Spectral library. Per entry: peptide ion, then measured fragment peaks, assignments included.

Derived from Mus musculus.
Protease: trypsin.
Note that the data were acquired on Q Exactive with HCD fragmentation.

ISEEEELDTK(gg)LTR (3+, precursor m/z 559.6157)
120.081 54
129.102 48
130.050 10
130.086 7
136.075 37
141.065 6
141.102 8
147.113 10
148.060 26
173.128 45 a2
175.118 35 y1
182.081 9
183.112 9 b2-H2O
183.150 6
189.087 25 int(SE-CO)
199.181 8
201.123 68 b2
217.081 54 int(SE)
229.118 12 int(LD)
231.097 11 int(EE-CO)
241.082 34 int(EE-H2O)
249.159 7
259.092 43 int(EE)
276.167 46 y2
288.203 52
328.116 8 int(SEE-H2O)
346.125 24 int(SEE)
366.722 13 y5++
370.124 12 int(EEE-H2O)
388.135 8 int(EEE)
389.252 42 y3
391.731 7
475.168 13 int(SEEE)
538.952 8
594.804 9
604.209 13
631.387 22 y4
665.338 13 y10-H2O++
668.336 50
674.346 8 y10++
688.365 8
724.874 29
728.417 11
731.301 9
732.440 58 y5
733.427 9
773.369 13 y12-H2O++
782.373 11 y12++
847.461 100 y6
960.546 57 y7
1048.475 9
1089.583 33 y8
1218.629 33 y9
1347.683 9 y10
Match probability: 99%

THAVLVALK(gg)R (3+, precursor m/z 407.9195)
86.097 100 immonium L/I
87.056 19
88.040 3
110.071 18 immonium H
113.071 20
115.050 13
116.071 3
120.081 12
129.102 13
130.086 3
136.076 12
141.102 8
143.118 3
157.134 6 int(AL-CO)
161.074 8
166.061 3
175.119 26 y1
182.081 3
185.128 2 int(AL)
199.180 3
209.104 2 int(HA)
217.082 6
223.154 2
233.132 3
237.163 7
239.113 16 b2
243.144 2
251.150 9
264.666 3
272.681 8
288.118 4
301.194 3 y4++
305.055 2
310.150 19 b3
322.186 3
336.168 3
339.213 3
350.671 2
360.193 8
360.232 5
379.182 6
381.226 2
400.229 6 y2-NH3
417.257 32 y2
450.246 20
473.319 7
488.291 11
494.308 7 a5
504.291 3 b5-H2O
522.303 46 b5
530.340 31 y3
532.286 3
544.355 8
545.310 16
563.330 14
585.352 5
601.377 55 y4
621.373 13 b6
631.352 3
632.353 4
658.400 8
692.410 3 b7
700.443 6 y5
731.642 6
Match probability: 99%

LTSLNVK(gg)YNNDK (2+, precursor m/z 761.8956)
125.108 4
129.102 14 y1-H2O
130.087 4 y1-NH3
142.122 13
147.113 13 y1
152.107 10
173.128 25 int(SL-CO)
186.123 6
187.144 42 a2
189.087 4 int(TS)
197.129 30 b2-H2O
201.123 17 int(SL)
215.139 35 b2
228.134 6 int(LN)
262.139 6 y2
266.149 19
284.160 79 b3-H2O
302.171 14 b3
315.166 18 int(SLN)
369.248 6
376.182 15 y3
386.241 5
387.258 4
397.243 16 b4-H2O
406.206 5 int(K(gg)Y)
416.210 5 int(TSLN)
456.256 6 int(NVK(gg))
473.200 6 y4-NH3
490.225 41 y4
497.750 4 y7++
546.263 5 y8-NH3++
554.771 11 y8++
597.805 4
610.357 4 b6-H2O
611.318 18 y9++
628.369 12 b6
635.282 4 y5-H2O
636.258 5 y5-NH3
639.329 4
646.322 10 y10-NH3++
653.289 69 y5
654.827 12 y10++
655.323 13 y10++ M+1
697.342 5
704.874 6
705.358 6 y11++
729.387 4
731.656 4
731.775 5
749.317 6
752.891 5 precursor-H2O++
754.024 12
758.837 4
878.389 11
895.426 100 y6
977.462 4 y7-NH3
994.495 50 y7
1091.527 19
1092.499 6
1108.534 77 y8
1204.575 5
1221.606 17
1291.613 5
1308.649 40 y10
Match probability: 99%

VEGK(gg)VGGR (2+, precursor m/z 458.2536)
67.419 20
70.066 29
72.081 100 immonium V
72.085 5
84.045 7 immonium E-H2O
84.081 80
86.097 28
87.056 17 int(GG-CO)
91.055 4
101.071 5
102.055 16 immonium E
110.072 17
112.087 6 immonium R-NH3
115.051 15 int(GG)
129.102 28
141.103 6
147.113 4
175.119 23 y1
183.112 4
185.093 5
186.124 5
201.124 62 a2
229.118 39 b2
232.141 7 y2
244.166 5
271.141 5
289.162 32 y3
344.201 8 y6++
345.873 7
358.199 5
371.202 5 b7++
388.230 32 y4
399.718 21 y7-H2O++
401.237 8
408.723 8 y7++
429.751 4
431.735 4
435.253 7
440.247 18
446.516 6
452.582 4
687.389 72 y6
688.401 12
689.374 5
730.961 6
816.434 16 y7
Match probability: 99%